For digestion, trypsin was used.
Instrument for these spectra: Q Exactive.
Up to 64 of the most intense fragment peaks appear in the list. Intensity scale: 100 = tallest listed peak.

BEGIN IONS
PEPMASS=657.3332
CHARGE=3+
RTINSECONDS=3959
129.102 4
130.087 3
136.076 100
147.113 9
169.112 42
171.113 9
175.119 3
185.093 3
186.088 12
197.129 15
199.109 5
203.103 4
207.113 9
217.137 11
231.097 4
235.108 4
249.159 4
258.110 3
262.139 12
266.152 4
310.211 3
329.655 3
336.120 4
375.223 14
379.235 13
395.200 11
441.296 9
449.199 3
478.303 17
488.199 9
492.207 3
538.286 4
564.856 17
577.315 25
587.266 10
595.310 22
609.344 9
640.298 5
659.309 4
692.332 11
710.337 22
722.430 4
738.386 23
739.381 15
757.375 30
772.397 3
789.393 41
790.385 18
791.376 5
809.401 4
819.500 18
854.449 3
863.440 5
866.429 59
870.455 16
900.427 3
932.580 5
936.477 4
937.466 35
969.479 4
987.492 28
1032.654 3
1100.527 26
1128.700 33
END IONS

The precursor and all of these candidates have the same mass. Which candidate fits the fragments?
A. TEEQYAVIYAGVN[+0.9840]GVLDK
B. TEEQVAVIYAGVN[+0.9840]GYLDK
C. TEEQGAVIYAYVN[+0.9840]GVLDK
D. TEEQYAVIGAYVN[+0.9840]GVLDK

Candidate B: TEEQVAVIYAGVN[+0.9840]GYLDK.

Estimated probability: 0.99
Identified fragments: 129.102 is y1-H2O | 130.087 is y1-NH3 | 136.076 is imm Y | 147.113 is y1 | 171.113 is internal VA | 203.103 is a2 | 207.113 is internal YA-CO | 231.097 is b2 | 235.108 is internal YA | 258.110 is internal EQ | 262.139 is y2 | 336.120 is internal N[+0.9840]GY | 375.223 is y3 | 488.199 is b4 | 538.286 is y4 | 587.266 is b5 | 595.310 is y5 | 640.298 is b6-H2O | 692.332 is y6-H2O | 710.337 is y6 | 757.375 is b7 | 809.401 is y7 | 866.429 is y8 | 870.455 is b8 | 937.466 is y9 | 1100.527 is y10